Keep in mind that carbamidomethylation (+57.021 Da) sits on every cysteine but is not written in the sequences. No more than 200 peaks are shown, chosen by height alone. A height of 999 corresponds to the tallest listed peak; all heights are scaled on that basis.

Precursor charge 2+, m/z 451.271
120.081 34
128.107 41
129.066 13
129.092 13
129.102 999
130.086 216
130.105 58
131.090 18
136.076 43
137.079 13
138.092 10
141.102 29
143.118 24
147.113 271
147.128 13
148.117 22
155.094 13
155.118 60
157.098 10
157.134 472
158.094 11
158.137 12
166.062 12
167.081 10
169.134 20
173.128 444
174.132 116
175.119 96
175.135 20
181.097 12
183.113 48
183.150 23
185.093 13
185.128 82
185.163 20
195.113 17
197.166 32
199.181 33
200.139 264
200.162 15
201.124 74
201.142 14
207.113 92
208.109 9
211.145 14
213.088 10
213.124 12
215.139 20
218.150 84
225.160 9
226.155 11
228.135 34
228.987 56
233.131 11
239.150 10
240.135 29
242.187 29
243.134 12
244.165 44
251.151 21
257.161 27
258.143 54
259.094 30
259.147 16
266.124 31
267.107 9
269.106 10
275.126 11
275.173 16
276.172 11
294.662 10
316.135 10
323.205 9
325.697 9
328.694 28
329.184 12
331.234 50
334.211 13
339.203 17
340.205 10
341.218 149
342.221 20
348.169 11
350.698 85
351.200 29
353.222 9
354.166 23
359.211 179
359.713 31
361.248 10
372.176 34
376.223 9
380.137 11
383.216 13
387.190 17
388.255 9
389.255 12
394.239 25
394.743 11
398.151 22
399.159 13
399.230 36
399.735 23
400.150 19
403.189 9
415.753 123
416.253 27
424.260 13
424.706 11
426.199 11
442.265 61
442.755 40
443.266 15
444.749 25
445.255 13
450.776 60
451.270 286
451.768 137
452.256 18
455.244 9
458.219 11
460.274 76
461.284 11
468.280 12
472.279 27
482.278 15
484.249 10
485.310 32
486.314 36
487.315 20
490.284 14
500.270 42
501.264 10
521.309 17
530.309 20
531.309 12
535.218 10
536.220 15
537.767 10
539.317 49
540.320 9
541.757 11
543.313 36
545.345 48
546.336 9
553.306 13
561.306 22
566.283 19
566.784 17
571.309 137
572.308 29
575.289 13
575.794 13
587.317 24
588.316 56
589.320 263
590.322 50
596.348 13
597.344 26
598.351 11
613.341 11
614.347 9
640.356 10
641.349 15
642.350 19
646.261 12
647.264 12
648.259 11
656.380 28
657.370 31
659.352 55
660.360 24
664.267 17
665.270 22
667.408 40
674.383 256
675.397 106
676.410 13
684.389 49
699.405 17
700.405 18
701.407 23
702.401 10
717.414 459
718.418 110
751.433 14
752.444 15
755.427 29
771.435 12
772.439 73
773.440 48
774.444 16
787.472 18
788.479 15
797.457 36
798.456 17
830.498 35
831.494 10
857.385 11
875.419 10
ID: KAEEIALK (fair); or AKEEIALK (speculative)
Precursor neutral mass: 900.527 Da
Fragment ions (top candidate): y1-H2O at 129.102, y1-NH3 at 130.086, y1-H2O iso1 at 130.105, y1-NH3 iso1 at 131.090, y1 at 147.113, y1 iso1 at 148.117, b2-NH3 at 183.113, b2 at 200.139, b2 iso1 at 201.142, y2-H2O at 242.187, b3 at 329.184, y3 at 331.234, prec-H2O++ at 442.265, prec-NH3++ at 442.755, prec++ at 451.270, prec++ iso1 at 451.768, a5 at 543.313, b5 at 571.309, b5 iso1 at 572.308, a6 at 614.347, b6 at 642.350, y6-H2O at 684.389, y6 at 702.401, b7 at 755.427

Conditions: Experimental condition: organism: Metallosphaera javensis and Candidatus Micrarchaeota ARM-1; material: whole cells; treatment: co-culture with symbiont ARM-1. Protease: trypsin. Precursors were fragmented using HCD; instrument: Orbitrap Exploris 480.